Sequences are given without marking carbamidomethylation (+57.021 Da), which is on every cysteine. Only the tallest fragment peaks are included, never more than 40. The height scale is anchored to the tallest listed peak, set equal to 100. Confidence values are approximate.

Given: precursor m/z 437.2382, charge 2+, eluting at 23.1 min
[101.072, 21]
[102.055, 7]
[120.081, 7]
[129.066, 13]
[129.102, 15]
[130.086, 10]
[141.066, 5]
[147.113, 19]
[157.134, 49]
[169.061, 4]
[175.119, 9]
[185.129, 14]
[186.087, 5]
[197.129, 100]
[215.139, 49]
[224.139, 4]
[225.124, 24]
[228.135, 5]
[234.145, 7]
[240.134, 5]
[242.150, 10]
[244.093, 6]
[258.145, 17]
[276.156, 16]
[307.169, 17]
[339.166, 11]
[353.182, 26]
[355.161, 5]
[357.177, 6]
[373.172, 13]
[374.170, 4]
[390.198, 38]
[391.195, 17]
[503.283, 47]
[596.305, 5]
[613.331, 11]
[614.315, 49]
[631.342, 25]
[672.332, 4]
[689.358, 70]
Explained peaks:
- 101.072: imm. Q
- 102.055: a1
- 129.102: y1-H2O
- 130.086: y1-NH3
- 147.113: y1
- 215.139: a2
- 225.124: b2-H2O
- 228.135: int LN
- 242.150: int LQ
- 244.093: int NE
- 258.145: y2-H2O
- 276.156: y2
- 307.169: y5-H2O++
- 339.166: int LNE-H2O
- 353.182: b3-H2O
- 357.177: int LNE
- 373.172: y3-NH3
- 390.198: y3
- 503.283: y4
- 613.331: y5-H2O
- 614.315: y5-NH3
- 631.342: y5
Call: ELQLNEK - very strong, 99%
Modifications: none
Elemental formula: C37H64N10O14
Precursor error: +1.7 ppm
Share of listed intensity explained: 57%
Cleavages seen: 5 of 6
Precursor neutral mass: 872.462 Da

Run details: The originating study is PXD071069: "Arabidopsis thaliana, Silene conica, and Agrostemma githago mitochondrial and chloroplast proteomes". Sample conditions: organism: Arabidopsis thaliana; strain: Col-0; material: purified chloroplasts from rosette leaves; time: about 9 weeks after sowing; medium: potting mix, short day (10 h light); extract: PreOmics iST lysis, S-trap tryptic digest. Proteins were cut into peptides with trypsin. Acquisition: HCD on Q Exactive HF.